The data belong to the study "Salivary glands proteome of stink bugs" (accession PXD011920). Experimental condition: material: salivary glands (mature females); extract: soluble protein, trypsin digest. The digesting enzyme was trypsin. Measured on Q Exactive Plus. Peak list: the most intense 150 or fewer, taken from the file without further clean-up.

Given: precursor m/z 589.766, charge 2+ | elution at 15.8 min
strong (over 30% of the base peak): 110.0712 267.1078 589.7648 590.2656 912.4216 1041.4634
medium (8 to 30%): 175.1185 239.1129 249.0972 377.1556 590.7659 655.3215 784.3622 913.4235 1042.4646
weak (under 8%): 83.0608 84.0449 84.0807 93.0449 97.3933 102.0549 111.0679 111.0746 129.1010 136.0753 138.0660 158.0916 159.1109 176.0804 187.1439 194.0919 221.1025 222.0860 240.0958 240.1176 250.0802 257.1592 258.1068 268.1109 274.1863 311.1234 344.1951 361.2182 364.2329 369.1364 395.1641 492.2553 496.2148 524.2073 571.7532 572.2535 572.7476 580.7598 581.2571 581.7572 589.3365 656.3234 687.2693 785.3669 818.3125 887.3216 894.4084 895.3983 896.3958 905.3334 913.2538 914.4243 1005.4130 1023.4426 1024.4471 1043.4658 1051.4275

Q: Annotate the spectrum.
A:
- imm. E-H2O, 84.0449
- imm. E, 102.0549
- imm. H, 110.0712
- imm. H iso1, 111.0746
- imm. Y, 136.0753
- y1-NH3, 158.0916
- y1, 175.1185
- a2, 239.1129
- int. EQ-H2O, 240.0958
- a2 iso1, 240.1176
- b2-H2O, 249.0972
- y2-NH3, 257.1592
- int. EQ, 258.1068
- b2, 267.1078
- b2 iso1, 268.1109
- y2, 274.1863
- y3-NH3, 344.1951
- y3, 361.2182
- b3-H2O, 377.1556
- b3, 395.1641
- y4, 492.2553
- a4, 496.2148
- b4, 524.2073
- prec-H2O 2+, 580.7598
- prec-NH3 2+, 581.2571
- prec-NH3 2+ iso1, 581.7572
- prec 2+, 589.7648
- prec 2+ iso1, 590.2656
- prec 2+ iso2, 590.7659
- y5, 655.3215
- y5 iso1, 656.3234
- b5, 687.2693
- y6, 784.3622
- y6 iso1, 785.3669
- b6, 818.3125
- y7-H2O, 894.4084
- y7-NH3, 895.3983
- y7-NH3 iso1, 896.3958
- y7, 912.4216
- y7 iso1, 913.4235
- y7 iso2, 914.4243
- y8, 1041.4634
- y8 iso1, 1042.4646
- y8 iso2, 1043.4658

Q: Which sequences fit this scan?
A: HEQEYMSVR
Confidence in the match: firm, 99%